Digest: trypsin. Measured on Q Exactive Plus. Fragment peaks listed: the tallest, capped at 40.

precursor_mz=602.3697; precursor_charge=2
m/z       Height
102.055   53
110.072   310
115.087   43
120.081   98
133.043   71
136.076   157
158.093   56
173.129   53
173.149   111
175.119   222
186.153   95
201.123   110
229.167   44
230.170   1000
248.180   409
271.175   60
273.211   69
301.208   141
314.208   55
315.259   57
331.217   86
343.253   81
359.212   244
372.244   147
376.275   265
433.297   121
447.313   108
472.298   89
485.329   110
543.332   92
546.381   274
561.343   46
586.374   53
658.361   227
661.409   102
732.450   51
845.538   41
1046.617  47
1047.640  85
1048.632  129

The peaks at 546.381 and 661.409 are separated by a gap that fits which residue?
The residue matching the gap of 115.028 is asparagine (N) with deamidation, residue mass 115.027.

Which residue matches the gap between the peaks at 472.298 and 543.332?
The peaks are 71.034 apart, matching alanine (A) with residue mass 71.037.

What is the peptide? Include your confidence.
1. [TMT6plex]-ELAN[Deamidated]LGK[TMT6plex] | 0.99

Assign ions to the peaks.
y1 at 376.275, y2 at 433.297, y3 at 546.381, y4 at 661.409, y5 at 732.450, y6 at 845.538, b1 at 359.212, b2 at 472.298, b3 at 543.332, b4 at 658.361, a1 at 331.217, imm. E at 102.055, whole tag at 230.170

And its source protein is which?
Vitamin D-binding protein (GC, A0A8P0TJY2), residues 48 to 54.

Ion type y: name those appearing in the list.
y1, y2, y3, y4, y5 and y6.